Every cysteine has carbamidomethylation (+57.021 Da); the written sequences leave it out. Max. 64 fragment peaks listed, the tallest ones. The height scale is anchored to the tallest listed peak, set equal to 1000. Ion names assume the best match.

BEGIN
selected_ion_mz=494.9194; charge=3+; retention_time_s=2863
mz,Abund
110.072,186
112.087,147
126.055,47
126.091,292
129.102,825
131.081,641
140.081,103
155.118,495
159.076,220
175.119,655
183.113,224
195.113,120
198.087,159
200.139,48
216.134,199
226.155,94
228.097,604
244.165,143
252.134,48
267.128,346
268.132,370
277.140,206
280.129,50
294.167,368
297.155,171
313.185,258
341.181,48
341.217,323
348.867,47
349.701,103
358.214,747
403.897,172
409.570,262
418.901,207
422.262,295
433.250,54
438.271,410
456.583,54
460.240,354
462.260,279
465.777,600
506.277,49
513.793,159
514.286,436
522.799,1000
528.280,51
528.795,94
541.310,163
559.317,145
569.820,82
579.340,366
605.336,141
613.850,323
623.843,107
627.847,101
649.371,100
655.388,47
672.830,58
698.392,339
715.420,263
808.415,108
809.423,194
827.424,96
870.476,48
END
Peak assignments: 112.087 [R-NH3 immonium], 131.081 [a2], 159.076 [b2], 175.119 [y1], 216.134 [int(SK)], 226.155 [int(KP)], 228.097 [b3-H3PO4], 313.185 [int(SKP)], 341.181 [b4-H3PO4], 349.701 [y6-NH3++], 358.214 [y6++], 422.262 [y7++], 462.260 [p-H3PO4+++], 465.777 [y8++], 513.793 [y9-H2O++], 514.286 [y9-NH3++], 522.799 [y9++], 541.310 [int(PSSLR)], 579.340 [y10++], 613.850 [y11-H3PO4++], 649.371 [y12-H3PO4++], 698.392 [y6-NH3], 715.420 [y6]
First choice: SAS(+79.97)LNSKPSSLRR (firm, 99%)
Formula: C57H104N21O23P
Calculated monoisotopic mass: 1481.7352 Da
Precursor mass error: +0.8 ppm
Intensity explained: 52%
Species: Homo sapiens
Order not shown by the fragments: S1-A2, P8-R12

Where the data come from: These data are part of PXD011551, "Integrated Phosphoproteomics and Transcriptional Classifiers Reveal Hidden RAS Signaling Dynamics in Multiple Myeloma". The sample analysed here came from Homo sapiens. Recorded for this sample: health: multiple myeloma; strain: AMO-1; extract: phosphopeptide enrichment (Fe3+-IMAC). Digest: trypsin. Which instrument and fragmentation? Q Exactive Plus and HCD.